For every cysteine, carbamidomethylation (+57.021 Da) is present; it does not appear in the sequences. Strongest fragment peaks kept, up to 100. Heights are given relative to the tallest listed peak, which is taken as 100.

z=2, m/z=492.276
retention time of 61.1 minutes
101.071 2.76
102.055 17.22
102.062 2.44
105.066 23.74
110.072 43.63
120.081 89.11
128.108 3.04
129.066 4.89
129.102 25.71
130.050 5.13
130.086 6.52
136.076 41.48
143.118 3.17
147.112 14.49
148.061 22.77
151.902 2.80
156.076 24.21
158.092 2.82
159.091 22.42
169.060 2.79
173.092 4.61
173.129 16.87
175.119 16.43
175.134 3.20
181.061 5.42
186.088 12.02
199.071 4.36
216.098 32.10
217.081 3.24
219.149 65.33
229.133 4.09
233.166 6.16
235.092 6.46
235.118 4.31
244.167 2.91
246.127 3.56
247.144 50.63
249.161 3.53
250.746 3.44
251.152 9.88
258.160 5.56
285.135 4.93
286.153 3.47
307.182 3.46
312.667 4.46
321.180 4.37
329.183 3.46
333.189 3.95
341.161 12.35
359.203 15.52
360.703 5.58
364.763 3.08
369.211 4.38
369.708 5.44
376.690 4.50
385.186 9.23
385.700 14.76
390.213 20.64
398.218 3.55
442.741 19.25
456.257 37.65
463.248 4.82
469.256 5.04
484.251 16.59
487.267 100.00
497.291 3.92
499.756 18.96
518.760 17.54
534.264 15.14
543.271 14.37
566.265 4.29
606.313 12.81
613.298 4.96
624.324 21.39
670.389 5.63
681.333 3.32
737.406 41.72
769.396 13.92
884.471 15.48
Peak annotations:
mz,ion
147.112,y1
333.189,y2
390.213,y3
487.267,y4
624.324,y5
312.667,y5++
737.406,y6
369.211,y6++
884.471,y7
442.741,y7++
247.144,b2
497.291,b4
129.102,y1-H2O
130.086,y1-NH3
469.256,y4-H2O
229.133,b2-H2O
219.149,a2
235.118,HP internal
251.152,IH internal
341.161,PGW internal
398.218,FIH internal
110.072,immonium H
120.081,immonium F
159.091,immonium W
Peptide: VFIHPGWK
Probability: 0.99
Also possible: -
PTMs: none | Formula: C50H70N12O9 | Monoisotopic mass: 982.5389 Da | Observed mass: 982.537 Da

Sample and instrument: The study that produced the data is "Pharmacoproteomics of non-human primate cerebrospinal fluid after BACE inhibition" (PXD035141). The sample is from Macaca mulatta. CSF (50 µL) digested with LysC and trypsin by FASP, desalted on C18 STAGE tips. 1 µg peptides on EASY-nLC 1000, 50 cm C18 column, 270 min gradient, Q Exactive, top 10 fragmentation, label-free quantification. Sample details: material: cerebrospinal fluid. Proteins were cut into peptides with trypsin. Mass spectrometer Q Exactive, fragmentation HCD.